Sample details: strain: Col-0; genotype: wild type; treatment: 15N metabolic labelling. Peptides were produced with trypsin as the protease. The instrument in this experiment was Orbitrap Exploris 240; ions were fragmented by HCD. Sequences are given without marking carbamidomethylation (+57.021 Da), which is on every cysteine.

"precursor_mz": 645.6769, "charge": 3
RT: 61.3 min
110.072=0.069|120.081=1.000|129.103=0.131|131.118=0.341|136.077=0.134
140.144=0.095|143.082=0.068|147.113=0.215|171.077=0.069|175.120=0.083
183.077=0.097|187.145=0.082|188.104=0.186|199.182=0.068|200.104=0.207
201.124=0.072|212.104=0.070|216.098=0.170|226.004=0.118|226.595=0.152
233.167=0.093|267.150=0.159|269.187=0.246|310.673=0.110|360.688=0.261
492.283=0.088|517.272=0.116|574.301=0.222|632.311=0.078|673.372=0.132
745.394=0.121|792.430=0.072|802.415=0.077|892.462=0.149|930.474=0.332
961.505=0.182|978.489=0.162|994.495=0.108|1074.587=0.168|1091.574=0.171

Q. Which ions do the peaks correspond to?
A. 147.11 y1 | 574.30 y5 | 673.37 y6 | 802.42 y7 | 930.47 y9 | 632.31 b6 | 745.39 b7 | 892.46 b8 | 129.10 y1-H2O | 120.08 imm F

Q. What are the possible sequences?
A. EKGMSVIFIGAEVGPWSK [99%]